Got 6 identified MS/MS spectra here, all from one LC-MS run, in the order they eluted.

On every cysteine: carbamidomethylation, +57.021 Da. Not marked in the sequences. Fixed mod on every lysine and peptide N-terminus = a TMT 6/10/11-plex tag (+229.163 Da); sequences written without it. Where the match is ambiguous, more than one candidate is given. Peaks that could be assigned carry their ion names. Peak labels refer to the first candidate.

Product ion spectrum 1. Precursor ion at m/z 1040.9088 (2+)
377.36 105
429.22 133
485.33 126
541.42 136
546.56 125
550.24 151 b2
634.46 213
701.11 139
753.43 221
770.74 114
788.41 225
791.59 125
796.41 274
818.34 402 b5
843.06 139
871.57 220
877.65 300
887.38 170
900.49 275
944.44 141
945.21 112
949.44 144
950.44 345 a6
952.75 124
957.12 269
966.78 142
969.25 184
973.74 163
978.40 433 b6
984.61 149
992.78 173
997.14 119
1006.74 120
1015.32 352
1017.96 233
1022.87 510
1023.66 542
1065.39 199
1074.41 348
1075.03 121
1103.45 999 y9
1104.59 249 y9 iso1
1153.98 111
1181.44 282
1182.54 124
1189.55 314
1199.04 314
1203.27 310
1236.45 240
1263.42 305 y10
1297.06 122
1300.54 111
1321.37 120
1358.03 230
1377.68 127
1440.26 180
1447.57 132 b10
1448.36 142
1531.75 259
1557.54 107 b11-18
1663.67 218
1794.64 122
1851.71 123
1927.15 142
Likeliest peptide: CCPGNCPPCDQNCGR
Est. probability: 90%
Precursor mass error: +1.2 ppm
Share of listed intensity explained: 22%
From protein: NF-X1-type zinc finger protein NFXL1 (NFXL1, Q6ZNB6)
Position in protein: 485-499
Measured neutral mass: 2079.803 Da
Residues whose order the peaks leave open: C1-C2, P3-N5, P7-D10, Q11-R15

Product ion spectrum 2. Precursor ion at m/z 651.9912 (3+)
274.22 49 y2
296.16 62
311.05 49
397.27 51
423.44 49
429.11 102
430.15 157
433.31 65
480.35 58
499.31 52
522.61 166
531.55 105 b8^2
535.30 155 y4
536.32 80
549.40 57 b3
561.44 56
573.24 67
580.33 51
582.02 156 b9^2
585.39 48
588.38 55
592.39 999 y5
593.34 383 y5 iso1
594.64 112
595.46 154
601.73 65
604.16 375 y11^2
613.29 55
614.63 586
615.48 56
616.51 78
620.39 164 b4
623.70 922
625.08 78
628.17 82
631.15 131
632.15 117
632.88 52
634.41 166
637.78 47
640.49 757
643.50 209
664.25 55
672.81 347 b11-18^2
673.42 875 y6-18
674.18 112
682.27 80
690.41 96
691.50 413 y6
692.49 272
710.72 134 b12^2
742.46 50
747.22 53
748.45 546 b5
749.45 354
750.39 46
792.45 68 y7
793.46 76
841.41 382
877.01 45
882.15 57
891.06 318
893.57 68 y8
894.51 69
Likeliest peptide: M(+15.99)TAAQPSETTVGNM(+15.99)VR
Est. probability: 99%
Precursor mass error: +1.0 ppm
Share of listed intensity explained: 41%
From protein: Translation initiation factor eIF2B subunit beta (EIF2B2, P49770)
Position in protein: 68-83
Measured neutral mass: 1952.952 Da
Residues whose order the peaks leave open: M1-A3, P6-E8, N13-M14, V15-R16

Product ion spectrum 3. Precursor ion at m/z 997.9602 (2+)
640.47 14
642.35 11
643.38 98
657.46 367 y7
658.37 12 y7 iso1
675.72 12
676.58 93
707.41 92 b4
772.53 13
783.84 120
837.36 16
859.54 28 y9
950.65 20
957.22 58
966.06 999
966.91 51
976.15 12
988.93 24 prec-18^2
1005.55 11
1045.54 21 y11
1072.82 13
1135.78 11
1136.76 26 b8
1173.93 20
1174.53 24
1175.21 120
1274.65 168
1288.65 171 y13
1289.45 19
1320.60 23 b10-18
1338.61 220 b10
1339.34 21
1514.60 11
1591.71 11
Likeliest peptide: SM(+15.99)QDGWGESDGPVTGAR
Est. probability: 90%
Precursor mass error: +2.8 ppm
Share of listed intensity explained: 34%
From protein: Trinucleotide repeat-containing gene 6B protein (TNRC6B, Q9UPQ9)
Position in protein: 992-1008
Measured neutral mass: 1993.906 Da
Residues whose order the peaks leave open: S1-D4, G5-W6, G7-E8, S9-D10, G11-R17

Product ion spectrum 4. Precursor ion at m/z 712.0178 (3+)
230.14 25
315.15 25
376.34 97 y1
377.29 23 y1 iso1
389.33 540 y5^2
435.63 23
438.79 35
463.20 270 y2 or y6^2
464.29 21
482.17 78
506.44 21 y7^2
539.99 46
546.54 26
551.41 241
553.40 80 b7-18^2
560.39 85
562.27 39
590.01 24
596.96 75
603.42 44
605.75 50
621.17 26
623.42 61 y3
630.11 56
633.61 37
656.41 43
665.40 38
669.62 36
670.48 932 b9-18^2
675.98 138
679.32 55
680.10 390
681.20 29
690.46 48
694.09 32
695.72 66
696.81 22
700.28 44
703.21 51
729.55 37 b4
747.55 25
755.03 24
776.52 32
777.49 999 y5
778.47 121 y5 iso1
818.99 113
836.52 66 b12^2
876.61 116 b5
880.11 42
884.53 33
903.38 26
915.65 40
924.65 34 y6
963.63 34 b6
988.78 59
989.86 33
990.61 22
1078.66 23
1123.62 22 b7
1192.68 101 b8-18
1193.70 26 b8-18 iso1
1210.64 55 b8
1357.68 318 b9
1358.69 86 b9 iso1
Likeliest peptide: EQELFSCSFPGCSK
Est. probability: 99%
Precursor mass error: +1.8 ppm
Share of listed intensity explained: 63%
Measured neutral mass: 2133.032 Da
Residues whose order the peaks leave open: E1-L4, P10-G11

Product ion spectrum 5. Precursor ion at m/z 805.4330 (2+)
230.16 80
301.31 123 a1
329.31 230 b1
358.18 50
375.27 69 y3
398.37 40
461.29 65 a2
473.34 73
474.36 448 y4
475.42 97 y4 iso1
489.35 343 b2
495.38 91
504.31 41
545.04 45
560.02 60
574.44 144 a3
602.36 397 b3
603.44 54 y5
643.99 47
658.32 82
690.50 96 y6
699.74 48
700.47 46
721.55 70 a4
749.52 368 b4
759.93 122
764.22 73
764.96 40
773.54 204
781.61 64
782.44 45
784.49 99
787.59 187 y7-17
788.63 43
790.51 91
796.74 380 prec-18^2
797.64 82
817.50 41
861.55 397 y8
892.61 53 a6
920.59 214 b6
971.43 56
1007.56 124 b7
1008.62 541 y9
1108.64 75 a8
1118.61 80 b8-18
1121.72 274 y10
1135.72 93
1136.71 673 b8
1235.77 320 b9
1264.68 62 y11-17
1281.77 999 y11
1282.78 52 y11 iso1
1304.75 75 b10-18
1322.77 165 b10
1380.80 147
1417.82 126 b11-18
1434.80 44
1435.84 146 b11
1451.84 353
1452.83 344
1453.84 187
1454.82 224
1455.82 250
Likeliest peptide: VCLFGNSEVSLR
Est. probability: 99%
Precursor mass error: +1.1 ppm
Share of listed intensity explained: 69%
From protein: Molybdenum cofactor biosynthesis protein 1 (MOCS1, Q9NZB8)
Position in protein: 328-339
Measured neutral mass: 1608.851 Da
Residues whose order the peaks leave open: G5-N6

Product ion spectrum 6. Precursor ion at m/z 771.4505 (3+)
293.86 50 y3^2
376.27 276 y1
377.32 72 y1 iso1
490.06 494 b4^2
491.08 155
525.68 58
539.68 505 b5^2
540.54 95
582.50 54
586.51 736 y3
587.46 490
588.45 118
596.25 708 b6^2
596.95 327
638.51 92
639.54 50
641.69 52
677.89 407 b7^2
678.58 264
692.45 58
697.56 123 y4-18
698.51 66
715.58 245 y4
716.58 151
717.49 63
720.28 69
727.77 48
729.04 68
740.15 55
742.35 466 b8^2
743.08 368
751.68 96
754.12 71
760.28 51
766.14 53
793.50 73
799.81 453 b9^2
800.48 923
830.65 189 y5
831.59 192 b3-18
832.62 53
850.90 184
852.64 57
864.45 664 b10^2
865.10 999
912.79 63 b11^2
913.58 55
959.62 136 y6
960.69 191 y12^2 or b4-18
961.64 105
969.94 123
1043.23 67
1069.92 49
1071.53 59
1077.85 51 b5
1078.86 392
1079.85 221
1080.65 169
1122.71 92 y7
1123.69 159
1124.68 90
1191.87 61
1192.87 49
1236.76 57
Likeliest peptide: YKVEVLYEDEPLK
Est. probability: 99%
Precursor mass error: +0.6 ppm
Share of listed intensity explained: 47%
From protein: Polycomb group RING finger protein 2 (PCGF2, P35227)
Position in protein: 191-203
Measured neutral mass: 2311.330 Da
Residues whose order the peaks leave open: Y1-E4

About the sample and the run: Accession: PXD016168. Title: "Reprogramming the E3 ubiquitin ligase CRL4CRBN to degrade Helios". The origin of the sample is Homo sapiens. Sample conditions: run type: fraction series; strain: Jurkat; material: cells; health: T-cell acute lymphoblastic leukemia cell line; time: 4 hours; tmt channels: vehicle (DMSO) x3, ALV1 1 µM, ALV2 1 µM; fraction: 20. The peptides come from proteins digested with trypsin. Mass spectrometer: Orbitrap Fusion Lumos. Fragmentation method: CID. Fragment masses are of low resolution, good to about 0.5 m/z.